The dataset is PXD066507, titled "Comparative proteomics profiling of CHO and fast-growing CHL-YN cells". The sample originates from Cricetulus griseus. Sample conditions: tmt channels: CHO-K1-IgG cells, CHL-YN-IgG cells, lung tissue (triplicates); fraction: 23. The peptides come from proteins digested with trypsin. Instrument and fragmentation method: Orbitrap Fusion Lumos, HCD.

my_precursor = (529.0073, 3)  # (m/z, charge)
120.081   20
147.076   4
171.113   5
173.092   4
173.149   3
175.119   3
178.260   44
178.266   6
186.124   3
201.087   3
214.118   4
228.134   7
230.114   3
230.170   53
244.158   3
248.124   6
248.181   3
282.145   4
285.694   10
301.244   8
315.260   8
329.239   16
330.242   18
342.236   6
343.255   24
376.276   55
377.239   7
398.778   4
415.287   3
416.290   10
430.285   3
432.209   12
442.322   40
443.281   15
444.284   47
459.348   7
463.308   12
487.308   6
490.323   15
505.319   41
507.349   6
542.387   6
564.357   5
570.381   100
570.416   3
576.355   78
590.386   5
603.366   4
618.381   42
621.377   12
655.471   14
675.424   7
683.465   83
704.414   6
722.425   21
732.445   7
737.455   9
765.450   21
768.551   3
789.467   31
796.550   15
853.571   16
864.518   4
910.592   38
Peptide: [+229.1629]-LVQLLGGVAEK[+229.1629]
Match confidence: 0.99
Formula: C67[13C]8H131N15[15N]2O19
Precursor mass error: -1.0 ppm
Matched intensity: 60%
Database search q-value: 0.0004
Order not shown by the fragments: none
Peaks accounted for: 376.276 y1; 505.319 y2; 576.355 y3; 675.424 y4; 732.445 y5; 789.467 y6; 343.255 b1; 442.322 b2; 570.381 b3; 683.465 b4; 796.550 b5; 853.571 b6; 910.592 b7; 487.308 y2-H2O; 244.158 y2-H2O^2; 315.260 a1; 542.387 a3; 655.471 a4; 768.551 a5; 171.113 internal-LG; 173.092 internal-AE-CO; 201.087 internal-AE; 214.118 internal-GGV; 228.134 internal-VQ; 230.170 cleaved tag